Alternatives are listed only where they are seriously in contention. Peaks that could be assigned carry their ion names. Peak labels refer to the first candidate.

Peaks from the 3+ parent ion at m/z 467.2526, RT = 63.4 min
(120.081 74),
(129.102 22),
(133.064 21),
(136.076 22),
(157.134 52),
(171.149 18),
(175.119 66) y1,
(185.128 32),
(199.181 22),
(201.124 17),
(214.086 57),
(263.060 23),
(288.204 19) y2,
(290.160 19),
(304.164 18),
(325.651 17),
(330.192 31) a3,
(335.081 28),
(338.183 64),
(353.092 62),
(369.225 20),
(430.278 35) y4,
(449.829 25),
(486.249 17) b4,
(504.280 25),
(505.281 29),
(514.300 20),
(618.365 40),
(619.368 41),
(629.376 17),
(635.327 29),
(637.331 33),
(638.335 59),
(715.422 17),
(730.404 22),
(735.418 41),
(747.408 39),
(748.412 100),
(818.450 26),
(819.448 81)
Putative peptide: RSNQAENGIAALR (0.90)
Elemental formula: C56H98N22O20 | Calculated monoisotopic mass: 1398.7328 Da | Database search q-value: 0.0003 | Source protein: Cell division protein FtsZ (ftsZ, P9WN95) | Residues: 140-152

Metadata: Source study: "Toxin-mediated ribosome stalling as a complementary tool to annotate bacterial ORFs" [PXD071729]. The sample was obtained from Mycobacterium tuberculosis H37Rv. For digestion, trypsin was used. The experiment used Orbitrap Eclipse as its mass spectrometer.